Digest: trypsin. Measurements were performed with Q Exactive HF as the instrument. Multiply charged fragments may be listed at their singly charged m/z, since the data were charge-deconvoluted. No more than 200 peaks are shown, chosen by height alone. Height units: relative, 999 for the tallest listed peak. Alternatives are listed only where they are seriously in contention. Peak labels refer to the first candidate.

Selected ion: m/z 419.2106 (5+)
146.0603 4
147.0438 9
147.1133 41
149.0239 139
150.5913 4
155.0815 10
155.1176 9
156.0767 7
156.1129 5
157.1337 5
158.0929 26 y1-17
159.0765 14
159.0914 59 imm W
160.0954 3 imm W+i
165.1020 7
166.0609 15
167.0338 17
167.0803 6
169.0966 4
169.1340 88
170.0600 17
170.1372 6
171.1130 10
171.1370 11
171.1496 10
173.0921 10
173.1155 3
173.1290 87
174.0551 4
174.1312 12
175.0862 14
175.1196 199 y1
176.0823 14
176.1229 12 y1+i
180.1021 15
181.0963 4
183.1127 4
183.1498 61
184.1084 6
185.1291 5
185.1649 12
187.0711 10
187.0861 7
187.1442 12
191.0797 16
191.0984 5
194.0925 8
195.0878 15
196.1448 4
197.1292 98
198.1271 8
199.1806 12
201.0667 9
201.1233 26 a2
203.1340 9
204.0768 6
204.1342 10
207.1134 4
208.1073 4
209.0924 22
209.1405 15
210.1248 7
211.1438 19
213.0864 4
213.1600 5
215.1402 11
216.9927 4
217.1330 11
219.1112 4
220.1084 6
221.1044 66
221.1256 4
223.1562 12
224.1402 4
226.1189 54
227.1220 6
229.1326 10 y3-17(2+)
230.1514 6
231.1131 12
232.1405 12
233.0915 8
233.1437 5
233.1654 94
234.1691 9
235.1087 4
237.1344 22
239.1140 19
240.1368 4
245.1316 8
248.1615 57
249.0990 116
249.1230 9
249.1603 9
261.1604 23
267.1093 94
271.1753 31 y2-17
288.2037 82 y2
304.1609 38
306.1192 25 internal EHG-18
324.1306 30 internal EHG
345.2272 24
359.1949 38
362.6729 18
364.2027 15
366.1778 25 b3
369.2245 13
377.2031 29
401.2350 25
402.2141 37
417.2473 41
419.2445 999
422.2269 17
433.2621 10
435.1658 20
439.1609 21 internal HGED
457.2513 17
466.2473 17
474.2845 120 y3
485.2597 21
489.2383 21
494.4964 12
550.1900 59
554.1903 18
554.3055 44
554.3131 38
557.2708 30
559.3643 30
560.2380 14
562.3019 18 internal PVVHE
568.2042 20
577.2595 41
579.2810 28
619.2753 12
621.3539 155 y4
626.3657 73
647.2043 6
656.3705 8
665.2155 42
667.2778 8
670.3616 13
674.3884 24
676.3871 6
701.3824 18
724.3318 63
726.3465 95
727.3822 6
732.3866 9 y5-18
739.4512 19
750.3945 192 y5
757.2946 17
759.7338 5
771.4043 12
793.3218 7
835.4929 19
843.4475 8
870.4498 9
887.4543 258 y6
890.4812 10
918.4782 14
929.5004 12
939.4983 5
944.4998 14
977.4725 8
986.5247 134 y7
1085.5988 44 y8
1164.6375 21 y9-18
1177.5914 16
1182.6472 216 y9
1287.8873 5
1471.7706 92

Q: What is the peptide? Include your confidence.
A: VEHGEDDKPVVHEFWLR 0.99

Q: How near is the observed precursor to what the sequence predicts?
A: Using the theoretical m/z of 419.2108, one obtains an error of -0.4 ppm.

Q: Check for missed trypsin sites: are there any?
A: Missed sites: 0.

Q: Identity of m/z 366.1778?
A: m/z 366.1778 is labelled b3, which refers to the first 3 residues (VEH), charge 1+.

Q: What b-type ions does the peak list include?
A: b3.